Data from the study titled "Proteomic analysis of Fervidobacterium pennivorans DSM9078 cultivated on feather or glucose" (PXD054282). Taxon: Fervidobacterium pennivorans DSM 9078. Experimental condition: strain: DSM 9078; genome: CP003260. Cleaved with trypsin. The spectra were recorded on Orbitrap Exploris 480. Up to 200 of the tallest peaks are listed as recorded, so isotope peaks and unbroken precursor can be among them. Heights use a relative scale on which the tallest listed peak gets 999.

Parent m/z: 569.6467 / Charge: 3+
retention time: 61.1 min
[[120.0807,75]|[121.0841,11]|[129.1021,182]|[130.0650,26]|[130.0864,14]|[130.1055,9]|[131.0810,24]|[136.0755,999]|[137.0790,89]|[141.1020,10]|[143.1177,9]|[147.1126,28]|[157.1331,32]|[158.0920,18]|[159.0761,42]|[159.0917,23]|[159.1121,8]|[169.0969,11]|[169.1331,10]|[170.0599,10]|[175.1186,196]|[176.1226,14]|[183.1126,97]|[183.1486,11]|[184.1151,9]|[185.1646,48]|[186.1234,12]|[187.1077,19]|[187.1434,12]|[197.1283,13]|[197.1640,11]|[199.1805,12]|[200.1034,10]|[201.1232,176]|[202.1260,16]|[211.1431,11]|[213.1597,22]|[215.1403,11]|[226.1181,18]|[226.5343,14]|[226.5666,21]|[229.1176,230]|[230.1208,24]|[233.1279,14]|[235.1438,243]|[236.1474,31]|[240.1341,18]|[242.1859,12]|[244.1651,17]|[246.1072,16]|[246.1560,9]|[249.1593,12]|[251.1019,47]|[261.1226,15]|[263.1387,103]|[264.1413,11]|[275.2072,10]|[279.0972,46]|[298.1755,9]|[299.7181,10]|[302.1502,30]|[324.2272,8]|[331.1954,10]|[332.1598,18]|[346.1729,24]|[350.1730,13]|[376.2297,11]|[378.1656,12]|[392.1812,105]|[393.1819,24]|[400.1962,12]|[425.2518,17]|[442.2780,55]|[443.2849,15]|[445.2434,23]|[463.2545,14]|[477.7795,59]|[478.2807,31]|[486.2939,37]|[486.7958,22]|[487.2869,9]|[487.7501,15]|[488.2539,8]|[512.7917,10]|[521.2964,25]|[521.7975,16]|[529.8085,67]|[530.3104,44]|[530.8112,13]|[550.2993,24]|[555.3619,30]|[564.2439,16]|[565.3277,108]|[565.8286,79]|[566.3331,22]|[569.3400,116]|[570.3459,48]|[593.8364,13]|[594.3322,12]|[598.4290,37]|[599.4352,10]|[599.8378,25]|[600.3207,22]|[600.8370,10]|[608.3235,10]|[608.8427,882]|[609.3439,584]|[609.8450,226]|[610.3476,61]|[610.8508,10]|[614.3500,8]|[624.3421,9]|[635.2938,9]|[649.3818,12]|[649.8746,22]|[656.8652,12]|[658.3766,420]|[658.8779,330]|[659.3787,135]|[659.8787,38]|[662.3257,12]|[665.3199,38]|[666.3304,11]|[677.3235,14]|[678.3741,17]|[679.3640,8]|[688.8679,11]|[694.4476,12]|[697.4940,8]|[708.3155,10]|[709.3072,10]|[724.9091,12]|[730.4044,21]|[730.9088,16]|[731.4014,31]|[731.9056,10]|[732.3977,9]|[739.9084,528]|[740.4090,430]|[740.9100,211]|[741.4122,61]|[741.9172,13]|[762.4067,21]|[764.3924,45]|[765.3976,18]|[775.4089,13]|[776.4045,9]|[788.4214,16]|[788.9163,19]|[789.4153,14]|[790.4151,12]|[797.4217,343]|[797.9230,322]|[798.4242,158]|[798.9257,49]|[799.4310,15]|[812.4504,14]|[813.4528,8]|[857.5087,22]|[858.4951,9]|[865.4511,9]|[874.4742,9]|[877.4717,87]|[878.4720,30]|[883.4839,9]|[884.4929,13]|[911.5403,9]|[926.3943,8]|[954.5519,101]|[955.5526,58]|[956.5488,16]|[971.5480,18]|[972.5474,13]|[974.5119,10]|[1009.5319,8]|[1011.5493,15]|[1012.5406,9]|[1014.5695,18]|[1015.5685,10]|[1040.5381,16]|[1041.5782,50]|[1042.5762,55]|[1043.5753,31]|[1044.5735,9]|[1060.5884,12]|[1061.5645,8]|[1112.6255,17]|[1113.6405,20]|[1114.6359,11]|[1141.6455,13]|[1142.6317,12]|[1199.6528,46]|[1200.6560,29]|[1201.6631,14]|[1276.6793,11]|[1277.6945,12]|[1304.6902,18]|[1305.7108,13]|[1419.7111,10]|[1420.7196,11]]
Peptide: LDYVSASPYRIPVAR (99%)
Formula: C78H123N21O22
Theoretical neutral mass: 1705.9152 Da
Error: +1.8 ppm
Matched intensity: 79%
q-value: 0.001
Protein: Pyruvate, phosphate dikinase (Ferpe_0884, H9UBV4)
Measured neutral mass: 1705.918 Da
Residues whose order the peaks leave open: P8-R10, P12-V13
Peak identities: SA-CO internal = 131.08, immonium Y = 136.08, immonium Y 13C = 137.08, y1-NH3+ = 158.09, SA internal = 159.08, VS-CO internal = 159.11, VS-H2O internal = 169.10, PV-CO internal = 169.13, y1+ = 175.12, y1+ 13C = 176.12, IP-CO internal = 183.15, VS internal = 187.11, PV internal = 197.13, a2+ = 201.12, a2+ 13C = 202.13, IP internal = 211.14, b2+ = 229.12, b2+ 13C = 230.12, PY-CO internal = 233.13, YV-CO internal = 235.14, YV-CO internal 13C = 236.15, SAS internal = 246.11, y2+ = 246.16, DY-CO internal = 251.10, PY internal = 261.12, YV internal = 263.14, YV internal 13C = 264.14, DY internal = 279.10, YVS-H2O internal = 332.16, YVS internal = 350.17, DYV internal = 378.17, b3+ = 392.18, b3+ 13C = 393.18, y4-NH3+ = 425.25, y4+ = 442.28, y4+ 13C = 443.28, y8-NH3++ = 477.78, y8-NH3++ 13C = 478.28, y8++ = 486.29, y8++ 13C = 486.80, y9-NH3++ = 521.30, y9-NH3++ 13C = 521.80, y9++ = 529.81, PYRI internal = 530.31, y5+ = 555.36, y10++ = 565.33, y10++ 13C = 565.83, y10++ 13C2 = 566.33, y11-H2O++ = 599.84, y11++ = 608.84, y11++ 13C = 609.34, y11++ 13C2 = 609.85, y11++ 13C3 = 610.35, y12++ = 658.38, y12++ 13C = 658.88, y12++ 13C2 = 659.38, y12++ 13C3 = 659.88, y13++ = 739.91, y13++ 13C = 740.41, y13++ 13C2 = 740.91, y13++ 13C3 = 741.41, y14-H2O++ = 788.42, y14-NH3++ = 788.92, y14-NH3++ 13C = 789.42, y14++ = 797.42, y14++ 13C = 797.92, y14++ 13C2 = 798.42, y14++ 13C3 = 798.93, y8-NH3+ = 954.55, y8-NH3+ 13C = 955.55, y8-NH3+ 13C2 = 956.55, y9-NH3+ = 1041.58, y9-NH3+ 13C = 1042.58, y9-NH3+ 13C2 = 1043.58, y9-NH3+ 13C3 = 1044.57, y10-NH3+ = 1112.63, y11-NH3+ = 1199.65, y11-NH3+ 13C = 1200.66, y11-NH3+ 13C2 = 1201.66